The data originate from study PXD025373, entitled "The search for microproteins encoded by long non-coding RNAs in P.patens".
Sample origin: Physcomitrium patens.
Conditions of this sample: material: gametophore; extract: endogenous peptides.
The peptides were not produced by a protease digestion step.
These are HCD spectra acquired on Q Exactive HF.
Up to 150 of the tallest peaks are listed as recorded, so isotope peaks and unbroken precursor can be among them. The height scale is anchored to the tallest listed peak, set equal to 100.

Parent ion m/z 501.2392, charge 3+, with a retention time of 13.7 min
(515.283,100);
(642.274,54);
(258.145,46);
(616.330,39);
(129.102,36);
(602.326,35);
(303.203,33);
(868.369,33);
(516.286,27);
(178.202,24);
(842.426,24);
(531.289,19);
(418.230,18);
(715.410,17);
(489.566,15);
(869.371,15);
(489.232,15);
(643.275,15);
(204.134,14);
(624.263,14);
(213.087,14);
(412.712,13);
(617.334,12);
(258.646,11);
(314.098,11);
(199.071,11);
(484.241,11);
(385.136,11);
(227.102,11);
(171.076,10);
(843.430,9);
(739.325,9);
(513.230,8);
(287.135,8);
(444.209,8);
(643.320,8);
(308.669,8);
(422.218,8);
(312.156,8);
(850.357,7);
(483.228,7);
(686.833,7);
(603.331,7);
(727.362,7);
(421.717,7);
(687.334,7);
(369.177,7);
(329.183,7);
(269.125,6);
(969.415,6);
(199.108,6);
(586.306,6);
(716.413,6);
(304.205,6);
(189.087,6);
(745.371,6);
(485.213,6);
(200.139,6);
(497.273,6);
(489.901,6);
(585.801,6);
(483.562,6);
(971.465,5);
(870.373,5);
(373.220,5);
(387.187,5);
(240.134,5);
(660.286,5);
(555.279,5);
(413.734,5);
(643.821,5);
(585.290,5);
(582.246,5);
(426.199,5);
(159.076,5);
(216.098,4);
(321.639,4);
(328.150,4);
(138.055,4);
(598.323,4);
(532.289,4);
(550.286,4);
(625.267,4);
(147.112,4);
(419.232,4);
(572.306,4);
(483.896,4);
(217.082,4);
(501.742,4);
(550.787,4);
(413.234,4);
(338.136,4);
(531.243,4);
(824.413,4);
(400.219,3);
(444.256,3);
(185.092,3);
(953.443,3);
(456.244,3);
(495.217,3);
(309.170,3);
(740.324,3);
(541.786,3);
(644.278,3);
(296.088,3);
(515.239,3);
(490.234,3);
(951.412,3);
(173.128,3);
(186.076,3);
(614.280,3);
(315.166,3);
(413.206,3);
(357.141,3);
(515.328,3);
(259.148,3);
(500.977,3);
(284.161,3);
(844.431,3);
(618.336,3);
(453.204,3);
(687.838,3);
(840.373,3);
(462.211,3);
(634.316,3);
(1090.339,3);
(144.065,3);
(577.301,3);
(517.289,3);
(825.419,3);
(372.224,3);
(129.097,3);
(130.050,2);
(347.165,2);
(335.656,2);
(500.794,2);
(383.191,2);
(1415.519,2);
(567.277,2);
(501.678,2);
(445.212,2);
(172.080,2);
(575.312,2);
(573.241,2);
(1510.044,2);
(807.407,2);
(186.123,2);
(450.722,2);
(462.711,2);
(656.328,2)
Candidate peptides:
1) ESDAKEPETPDVGK 99%
Formula: C62H100N16O27
Theoretical neutral mass: 1500.6944 Da
Precursor mass error: +0.9 ppm
Bond coverage: 13 of 13
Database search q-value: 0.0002
Source protein: Uncharacterized protein (LOC112275912, A0A2K1IJ93)
Protein's organism: Physcomitrium patens
Neutral mass: 1500.696 Da
Labelled peaks: y(1)-H2O (129.102), y(1) (147.112), int PD-CO (185.092), y(2)-H2O (186.123), a(2) (189.087), b(2)-H2O (199.071), int TP (199.108), int AK (200.139), y(2) (204.134), int PD (213.087), b(2) (217.082), int EP (227.102), y(5)^2+ (258.145), y(5)^2+ isotope (258.646), y(5)^2+ 2nd isotope (259.148), y(3) (303.203), y(3) isotope (304.205), y(6)^2+ (308.669), y(6)^2+ isotope (309.170), int PDV (312.156), b(3)-H2O (314.098), int DAK (315.166), b(6)-H2O^2+ (321.639), int PET (328.150), int AKE (329.183), int PDVG (369.177), b(4)-H2O (385.136), y(4)-H2O (400.219), y(8)-H2O^2+ (412.712), y(8)-NH3^2+ (413.206), y(4) (418.230), y(4) isotope (419.232), y(8)^2+ (421.717), int DAKE (444.209), int DAKE isotope (445.212), int KEPE (484.241), b(9)-H2O^2+ (485.213), y(5)-H2O (497.273), b(5)-H2O (513.230), y(5) (515.283), y(5) isotope (516.286), y(5) 2nd isotope (517.289), b(5) (531.243), y(10)^2+ (550.286), y(10)^2+ isotope (550.787), y(11)^2+ (585.801), y(11)^2+ isotope (586.306), y(6)-H2O (598.323), y(6) (616.330), y(6) isotope (617.334), y(6) 2nd isotope (618.336), y(12)-H2O^2+ (634.316), b(6)-H2O (642.274), b(6)-H2O isotope (643.275), y(12)^2+ (643.320), y(12)^2+ isotope (643.821), b(6)-H2O 2nd isotope (644.278), b(6) (660.286), y(13)^2+ (686.833), y(13)^2+ isotope (687.334), y(13)^2+ 2nd isotope (687.838), y(7)-H2O (727.362), b(7)-H2O (739.325), b(7)-H2O isotope (740.324), y(7) (745.371), y(8)-H2O (824.413), y(8)-H2O isotope (825.419), y(8) (842.426), y(8) isotope (843.430), y(8) 2nd isotope (844.431), b(8)-H2O (868.369), b(8)-H2O isotope (869.371), b(8)-H2O 2nd isotope (870.373), b(9)-H2O (969.415), y(9) (971.465)